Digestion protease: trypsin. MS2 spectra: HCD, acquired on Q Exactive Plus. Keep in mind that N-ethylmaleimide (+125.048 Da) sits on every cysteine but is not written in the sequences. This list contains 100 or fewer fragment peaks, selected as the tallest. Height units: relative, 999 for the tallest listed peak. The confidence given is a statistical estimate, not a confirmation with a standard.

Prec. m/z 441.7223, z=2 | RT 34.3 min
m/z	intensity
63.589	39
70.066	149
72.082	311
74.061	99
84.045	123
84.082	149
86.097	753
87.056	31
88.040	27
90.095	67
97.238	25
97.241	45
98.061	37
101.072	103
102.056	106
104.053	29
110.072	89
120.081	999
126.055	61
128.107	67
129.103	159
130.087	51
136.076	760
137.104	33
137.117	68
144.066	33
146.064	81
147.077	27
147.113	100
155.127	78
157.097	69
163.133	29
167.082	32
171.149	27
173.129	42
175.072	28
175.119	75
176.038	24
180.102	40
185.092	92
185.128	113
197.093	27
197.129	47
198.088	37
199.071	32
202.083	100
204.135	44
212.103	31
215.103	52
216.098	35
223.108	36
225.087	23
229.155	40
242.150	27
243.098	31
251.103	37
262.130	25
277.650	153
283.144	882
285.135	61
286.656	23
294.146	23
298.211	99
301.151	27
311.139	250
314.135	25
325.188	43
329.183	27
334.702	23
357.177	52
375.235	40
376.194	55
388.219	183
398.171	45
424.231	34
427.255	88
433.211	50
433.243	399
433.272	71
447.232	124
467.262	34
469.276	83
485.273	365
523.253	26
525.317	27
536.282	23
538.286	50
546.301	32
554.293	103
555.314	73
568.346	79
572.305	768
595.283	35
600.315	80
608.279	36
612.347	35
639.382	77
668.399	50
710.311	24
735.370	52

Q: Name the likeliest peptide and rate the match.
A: FYSPPSGK
Posterior probability: 99%

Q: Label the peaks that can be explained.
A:
- 70.066: imm P
- 84.082: imm K-NH3
- 120.081: imm F
- 129.103: y1-H2O
- 130.087: y1-NH3
- 136.076: imm Y
- 147.113: y1
- 157.097: internal SP-CO
- 167.082: internal SP-H2O
- 185.092: internal SP
- 204.135: y2
- 223.108: internal YS-CO
- 251.103: internal YS
- 277.650: y6-H2O++
- 283.144: a2
- 286.656: y6++
- 311.139: b2
- 388.219: y4
- 398.171: b3
- 433.211: parent-NH3++
- 467.262: y5-H2O
- 485.273: y5
- 554.293: y6-H2O
- 572.305: y6
- 735.370: y7

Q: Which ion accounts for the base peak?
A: That peak, m/z 120.081, is imm F: the immonium ion of phenylalanine.

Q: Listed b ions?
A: b2 and b3.

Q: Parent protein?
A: Apoptosis inhibitor 5 homolog (cass, Q9V431), residues 491 to 498.

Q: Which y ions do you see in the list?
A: y1, y2, y4, y5, y6 and y7.